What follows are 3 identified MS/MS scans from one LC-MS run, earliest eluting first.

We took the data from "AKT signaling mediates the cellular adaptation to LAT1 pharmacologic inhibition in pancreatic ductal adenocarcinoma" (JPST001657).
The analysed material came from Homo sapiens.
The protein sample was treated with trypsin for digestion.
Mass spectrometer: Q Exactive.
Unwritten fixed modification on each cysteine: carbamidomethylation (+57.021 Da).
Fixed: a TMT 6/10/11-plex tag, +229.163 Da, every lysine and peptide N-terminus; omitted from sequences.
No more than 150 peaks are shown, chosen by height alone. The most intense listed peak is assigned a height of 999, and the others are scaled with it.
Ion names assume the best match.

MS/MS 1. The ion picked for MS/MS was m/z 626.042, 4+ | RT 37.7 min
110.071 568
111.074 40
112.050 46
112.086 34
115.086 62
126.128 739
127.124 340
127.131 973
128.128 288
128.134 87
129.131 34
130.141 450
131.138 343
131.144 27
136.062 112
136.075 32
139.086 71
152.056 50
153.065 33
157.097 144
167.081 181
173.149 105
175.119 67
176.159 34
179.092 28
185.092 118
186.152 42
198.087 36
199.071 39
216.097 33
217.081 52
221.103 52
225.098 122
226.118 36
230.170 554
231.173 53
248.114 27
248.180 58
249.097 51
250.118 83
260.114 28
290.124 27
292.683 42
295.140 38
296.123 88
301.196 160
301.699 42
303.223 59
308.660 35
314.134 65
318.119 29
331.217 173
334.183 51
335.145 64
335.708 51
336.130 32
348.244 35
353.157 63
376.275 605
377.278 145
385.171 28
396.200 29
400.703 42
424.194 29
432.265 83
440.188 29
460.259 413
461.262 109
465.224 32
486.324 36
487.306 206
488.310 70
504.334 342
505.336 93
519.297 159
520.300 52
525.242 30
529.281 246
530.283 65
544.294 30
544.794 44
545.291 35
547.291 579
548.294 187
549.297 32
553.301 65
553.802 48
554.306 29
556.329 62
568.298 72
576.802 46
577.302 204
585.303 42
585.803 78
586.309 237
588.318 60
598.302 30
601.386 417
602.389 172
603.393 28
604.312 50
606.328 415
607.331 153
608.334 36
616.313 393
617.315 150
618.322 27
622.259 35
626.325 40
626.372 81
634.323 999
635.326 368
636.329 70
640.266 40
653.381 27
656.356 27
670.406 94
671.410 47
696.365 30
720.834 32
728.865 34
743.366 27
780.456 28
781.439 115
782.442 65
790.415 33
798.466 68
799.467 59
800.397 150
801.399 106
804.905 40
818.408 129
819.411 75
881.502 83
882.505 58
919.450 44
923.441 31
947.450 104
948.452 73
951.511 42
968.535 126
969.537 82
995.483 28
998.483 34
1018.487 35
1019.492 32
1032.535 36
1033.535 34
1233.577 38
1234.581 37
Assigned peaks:
m/z 110.07: H immonium
m/z 111.07: H immonium isotope
m/z 126.13: reporter
m/z 127.12: reporter
m/z 127.13: reporter
m/z 128.13: reporter
m/z 128.13: reporter
m/z 129.13: reporter
m/z 130.14: reporter
m/z 131.14: reporter
m/z 131.14: reporter
m/z 157.10: internal SP-CO
m/z 167.08: internal SP-H2O
m/z 185.09: internal SP
m/z 198.09: internal SQ-H2O
m/z 199.07: internal ES-H2O
m/z 216.10: internal SQ
m/z 217.08: internal ES
m/z 225.10: internal HS
m/z 226.12: internal PQ
m/z 230.17: tag ion
m/z 231.17: tag ion isotope
m/z 292.68: y3-NH3++
m/z 296.12: internal PSE-H2O
m/z 301.20: y3++
m/z 301.70: y3++ isotope
m/z 303.22: a1
m/z 314.13: internal PSE
m/z 331.22: b1
m/z 335.15: internal SQH-H2O
m/z 335.71: y4-H3PO4++
m/z 353.16: internal SQH
m/z 376.28: y1
m/z 377.28: y1 isotope
m/z 385.17: internal PSEA
m/z 424.19: internal ASQH
m/z 432.27: a2
m/z 440.19: internal SQHS
m/z 460.26: b2
m/z 461.26: b2 isotope
m/z 486.32: y2-H2O
m/z 487.31: y2-NH3
m/z 488.31: y2-NH3 isotope
m/z 504.33: y2
m/z 505.34: y2 isotope
m/z 519.30: a3
m/z 520.30: a3 isotope
m/z 529.28: b3-H2O
m/z 530.28: b3-H2O isotope
m/z 547.29: b3
m/z 548.29: b3 isotope
m/z 549.30: b3 2nd isotope
m/z 585.30: y8-H3PO4++
m/z 585.80: y8-H3PO4++ isotope
m/z 601.39: y3
m/z 602.39: y3 isotope
m/z 603.39: y3 2nd isotope
m/z 606.33: a4
m/z 607.33: a4 isotope
m/z 608.33: a4 2nd isotope
m/z 616.31: b4-H2O
m/z 617.32: b4-H2O isotope
m/z 618.32: b4-H2O 2nd isotope
m/z 634.32: b4
m/z 635.33: b4 isotope
m/z 636.33: b4 2nd isotope
m/z 670.41: y4-H3PO4
m/z 671.41: y4-H3PO4 isotope
m/z 790.42: a6
m/z 798.47: y5-H3PO4
m/z 799.47: y5-H3PO4 isotope
m/z 800.40: b6-H2O
m/z 801.40: b6-H2O isotope
m/z 818.41: b6
m/z 819.41: b6 isotope
m/z 919.45: a7
m/z 947.45: b7
m/z 948.45: b7 isotope
m/z 1018.49: b8
m/z 1019.49: b8 isotope
m/z 1032.54: y7-H3PO4
m/z 1033.54: y7-H3PO4 isotope
m/z 1233.58: b10
m/z 1234.58: b10 isotope
Match: TESSPSEASQHSM(ox)QS(ph)PQK picked at isotope +1, high
Bond coverage: 11 of 17
Protein match: Sex comb on midleg-like protein 2 (SCML2, Q9UQR0)
Species: Homo sapiens
Residues the ladder does not order: P5-S6, S9-Q10, H11-S15

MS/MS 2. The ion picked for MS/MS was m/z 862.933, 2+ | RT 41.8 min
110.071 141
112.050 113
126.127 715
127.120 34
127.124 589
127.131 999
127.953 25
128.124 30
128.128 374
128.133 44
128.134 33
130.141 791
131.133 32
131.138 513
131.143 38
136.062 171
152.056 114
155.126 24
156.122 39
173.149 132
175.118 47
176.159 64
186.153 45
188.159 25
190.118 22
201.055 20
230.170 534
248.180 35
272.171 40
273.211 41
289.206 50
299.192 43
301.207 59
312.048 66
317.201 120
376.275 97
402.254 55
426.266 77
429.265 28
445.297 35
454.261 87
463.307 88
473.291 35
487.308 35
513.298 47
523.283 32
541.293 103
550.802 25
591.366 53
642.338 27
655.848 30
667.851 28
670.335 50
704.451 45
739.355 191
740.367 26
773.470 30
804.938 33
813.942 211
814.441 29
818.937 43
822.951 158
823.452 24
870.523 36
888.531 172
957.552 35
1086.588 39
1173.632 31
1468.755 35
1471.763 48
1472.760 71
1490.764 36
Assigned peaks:
m/z 110.07: H immonium
m/z 126.13: reporter
m/z 127.12: reporter
m/z 127.12: reporter
m/z 127.13: reporter
m/z 128.12: reporter
m/z 128.13: reporter
m/z 128.13: reporter
m/z 128.13: reporter
m/z 130.14: reporter
m/z 131.13: reporter
m/z 131.14: reporter
m/z 131.14: reporter
m/z 230.17: tag ion
m/z 289.21: a1
m/z 317.20: b1
m/z 376.28: y1
m/z 426.27: a2
m/z 445.30: y2-H2O
m/z 454.26: b2
m/z 463.31: y2
m/z 513.30: a3
m/z 523.28: b3-H2O
m/z 541.29: b3
m/z 591.37: y3
m/z 642.34: a4
m/z 655.85: y10-H3PO4++
m/z 670.34: b4
m/z 704.45: y4
m/z 739.36: b5-H3PO4
m/z 773.47: y5-H2O
m/z 813.94: prec-H3PO4++
m/z 814.44: prec-H3PO4++ isotope
m/z 870.52: y6-H2O
m/z 888.53: y6
m/z 957.55: y7-H3PO4
m/z 1173.63: y9-H3PO4
Match: SHSES(ph)PSLQSK, fairly high; alternatively SHSESPS(ph)LQSK, very low
Bond coverage: 9 of 10
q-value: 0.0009
Protein match: Serine/arginine repetitive matrix protein 2 (SRRM2, Q9UQ35)
Species: Homo sapiens
Termini: one end was not made by the enzyme
Residues the ladder does not order: P6-S7

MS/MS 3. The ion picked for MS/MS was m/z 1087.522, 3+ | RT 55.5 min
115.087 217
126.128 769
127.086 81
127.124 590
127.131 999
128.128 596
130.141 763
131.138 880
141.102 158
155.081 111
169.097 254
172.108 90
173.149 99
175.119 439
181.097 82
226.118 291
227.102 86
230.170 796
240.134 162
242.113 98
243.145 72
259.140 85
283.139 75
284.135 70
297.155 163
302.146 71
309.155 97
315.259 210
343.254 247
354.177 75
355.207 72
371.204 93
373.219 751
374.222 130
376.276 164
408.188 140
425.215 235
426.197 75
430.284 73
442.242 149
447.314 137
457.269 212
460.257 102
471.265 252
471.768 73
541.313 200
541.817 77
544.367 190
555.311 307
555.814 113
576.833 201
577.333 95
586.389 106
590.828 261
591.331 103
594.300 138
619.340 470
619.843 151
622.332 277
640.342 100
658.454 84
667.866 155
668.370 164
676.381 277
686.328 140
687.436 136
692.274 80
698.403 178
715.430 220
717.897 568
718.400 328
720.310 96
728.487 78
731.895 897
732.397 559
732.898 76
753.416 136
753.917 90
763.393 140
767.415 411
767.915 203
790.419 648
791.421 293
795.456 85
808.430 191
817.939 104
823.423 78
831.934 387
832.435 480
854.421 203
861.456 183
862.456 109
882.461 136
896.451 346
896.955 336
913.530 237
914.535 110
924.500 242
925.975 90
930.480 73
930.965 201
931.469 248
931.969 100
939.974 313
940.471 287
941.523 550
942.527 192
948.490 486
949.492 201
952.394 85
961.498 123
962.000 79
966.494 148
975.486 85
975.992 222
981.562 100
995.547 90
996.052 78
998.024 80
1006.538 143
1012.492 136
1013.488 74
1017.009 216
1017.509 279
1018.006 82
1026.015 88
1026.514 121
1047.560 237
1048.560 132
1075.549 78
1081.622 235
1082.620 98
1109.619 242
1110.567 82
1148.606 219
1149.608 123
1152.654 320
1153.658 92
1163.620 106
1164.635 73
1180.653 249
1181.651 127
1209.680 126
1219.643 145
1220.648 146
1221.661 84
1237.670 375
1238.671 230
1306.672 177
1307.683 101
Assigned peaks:
m/z 126.13: reporter
m/z 127.09: internal GP-CO
m/z 127.12: reporter
m/z 127.13: reporter
m/z 128.13: reporter
m/z 130.14: reporter
m/z 131.14: reporter
m/z 141.10: internal PA-CO
m/z 155.08: internal GP
m/z 169.10: internal PA
m/z 175.12: y1
m/z 226.12: internal PQ
m/z 227.10: internal EP
m/z 230.17: tag ion
m/z 240.13: internal PAA
m/z 259.14: y2-NH3
m/z 283.14: internal GPQ
m/z 297.16: internal PQA
m/z 315.26: a1
m/z 343.25: b1
m/z 354.18: internal AGPQ
m/z 355.21: y3-H2O
m/z 373.22: y3
m/z 374.22: y3 isotope
m/z 426.20: internal PQAE
m/z 430.28: b2
m/z 442.24: y4-H3PO4
m/z 471.27: b6++
m/z 471.77: b6++ isotope
m/z 555.31: b8++
m/z 555.81: b8++ isotope
m/z 586.39: b3
m/z 590.83: b9++
m/z 591.33: b9++ isotope
m/z 619.34: b10++
m/z 619.84: b10++ isotope
m/z 667.87: b11++
m/z 668.37: b11++ isotope
m/z 686.33: y6-H3PO4
m/z 687.44: a4
m/z 698.40: b4-NH3
m/z 715.43: b4
m/z 720.31: y6-CH4SO
m/z 731.90: b12++
m/z 732.40: b12++ isotope
m/z 732.90: b12++ 2nd isotope
m/z 767.42: b13++
m/z 767.92: b13++ isotope
m/z 795.46: b5-NH3
m/z 823.42: b14-NH3++
m/z 831.93: b14++
m/z 832.44: b14++ isotope
m/z 854.42: y8-H3PO4
m/z 896.45: b15++
m/z 896.96: b15++ isotope
m/z 913.53: a6
m/z 914.54: a6 isotope
m/z 924.50: b6-NH3
m/z 930.97: b16-H2O++
m/z 931.47: b16-H2O++ isotope
m/z 931.97: b16-H2O++ 2nd isotope
m/z 939.97: b16++
m/z 940.47: b16++ isotope
m/z 941.52: b6
m/z 942.53: b6 isotope
m/z 952.39: y8
m/z 966.49: b17-H2O++
m/z 975.49: b17++
m/z 975.99: b17++ isotope
m/z 1012.49: y10-H3PO4
m/z 1013.49: y10-H3PO4 isotope
m/z 1017.01: b18-H2O++
m/z 1017.51: b18-H2O++ isotope
m/z 1018.01: b18-H2O++ 2nd isotope
m/z 1026.02: b18++
m/z 1026.51: b18++ isotope
m/z 1075.55: b19++
m/z 1081.62: a8
m/z 1082.62: a8 isotope
m/z 1109.62: b8
m/z 1152.65: a9
m/z 1153.66: a9 isotope
m/z 1163.62: b9-NH3
m/z 1180.65: b9
m/z 1181.65: b9 isotope
m/z 1209.68: a10
m/z 1220.65: b10-NH3
m/z 1221.66: b10-NH3 isotope
m/z 1237.67: b10
m/z 1238.67: b10 isotope
Match: ISREPEPAAGPQAEESATVSAPAPM(ox)S(ph)PTR picked at isotope +1, high
Bond coverage: 20 of 28
Protein match: Sodium channel modifier 1 (SCNM1, Q9BWG6)
Species: Homo sapiens
Residues the ladder does not order: P5-E6, P7-A8, S20-A21, P22-S26, P27-T28